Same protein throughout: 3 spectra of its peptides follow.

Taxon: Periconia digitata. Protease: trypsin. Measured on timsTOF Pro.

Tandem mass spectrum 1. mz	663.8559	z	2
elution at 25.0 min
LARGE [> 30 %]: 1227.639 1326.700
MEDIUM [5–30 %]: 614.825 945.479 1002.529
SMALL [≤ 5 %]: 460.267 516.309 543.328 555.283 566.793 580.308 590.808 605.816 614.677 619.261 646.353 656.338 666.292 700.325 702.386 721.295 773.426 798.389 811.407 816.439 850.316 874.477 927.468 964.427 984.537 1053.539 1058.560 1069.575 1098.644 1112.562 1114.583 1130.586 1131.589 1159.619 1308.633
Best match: VPQQTAWIVER
Probability: 99%
Explained peaks: 1326.700: precursor, 1227.639: y(10), 1002.529: y(8), 874.477: y(7), 605.816: y(10)-NH3++, 773.426: y(6), 702.386: y(5), 1112.562: y(9)-H2O, 516.309: y(4), 1131.589: y(9) iso1, 1130.586: y(9), 811.407: b(7)

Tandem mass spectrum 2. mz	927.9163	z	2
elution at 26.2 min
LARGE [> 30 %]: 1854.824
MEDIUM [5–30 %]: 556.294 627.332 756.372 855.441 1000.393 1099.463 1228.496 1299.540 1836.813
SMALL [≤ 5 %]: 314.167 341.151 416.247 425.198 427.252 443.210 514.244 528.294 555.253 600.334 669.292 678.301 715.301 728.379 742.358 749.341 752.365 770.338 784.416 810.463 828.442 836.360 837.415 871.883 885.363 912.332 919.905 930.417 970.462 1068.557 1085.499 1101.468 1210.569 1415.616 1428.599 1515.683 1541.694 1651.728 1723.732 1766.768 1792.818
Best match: LAELEAEVDDTNDVHNA
Probability: 99%
Explained peaks: 1854.824: precursor, 1000.393: y(9), 1099.463: y(10), 1228.496: y(11), 756.372: b(7), 1299.540: y(12), 855.441: b(8), 627.332: b(6), 556.294: b(5), 770.338: y(7), 728.379: a(7), 314.167: b(3), 1428.599: y(13), 669.292: y(6), 1651.728: b(15), 427.252: b(4), 970.462: b(9), 341.151: y(3), 885.363: y(8), 1541.694: y(14), 837.415: b(8)-H2O, 555.253: y(5), 443.210: AELE internal, 1085.499: b(10), 1723.732: y(16)-H2O, 1415.616: b(13)

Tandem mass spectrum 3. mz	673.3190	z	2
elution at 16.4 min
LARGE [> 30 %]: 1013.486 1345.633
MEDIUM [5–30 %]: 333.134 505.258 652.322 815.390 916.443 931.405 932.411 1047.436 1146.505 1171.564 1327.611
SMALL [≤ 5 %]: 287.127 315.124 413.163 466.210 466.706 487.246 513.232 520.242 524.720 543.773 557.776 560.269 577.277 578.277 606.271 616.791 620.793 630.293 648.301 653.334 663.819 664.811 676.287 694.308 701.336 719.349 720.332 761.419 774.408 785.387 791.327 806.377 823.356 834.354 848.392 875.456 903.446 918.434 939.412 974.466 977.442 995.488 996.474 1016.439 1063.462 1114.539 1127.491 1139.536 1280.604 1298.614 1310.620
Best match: SSGTPTYFPSSSK
Probability: 99%
Explained peaks: 1013.486: y(9), 815.390: y(7), 505.258: y(5), 1171.564: y(11), 652.322: y(6), 916.443: y(8), 333.134: b(4), 664.811: precursor-NH3++, 557.776: y(10)++, 995.488: y(9)-H2O, 315.124: b(4)-H2O, 694.308: b(7), 620.793: y(12)-H2O++, 513.232: b(6)-H2O, 823.356: b(8)-H2O, 487.246: y(5)-H2O, 577.277: y(11)-H2O++, 1114.539: y(10), 996.474: y(9)-NH3, 676.287: b(7)-H2O

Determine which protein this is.
Band 7 domain-containing protein (PDIGIT_LOCUS1029, A0A9W4XDM8).

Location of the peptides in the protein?
SSGTPTYFPSSSK (61-73), VPQQTAWIVER (84-94), LAELEAEVDDTNDVHNA (389-405).

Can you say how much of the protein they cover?
Residue count: 41 covered of 417 total (10%).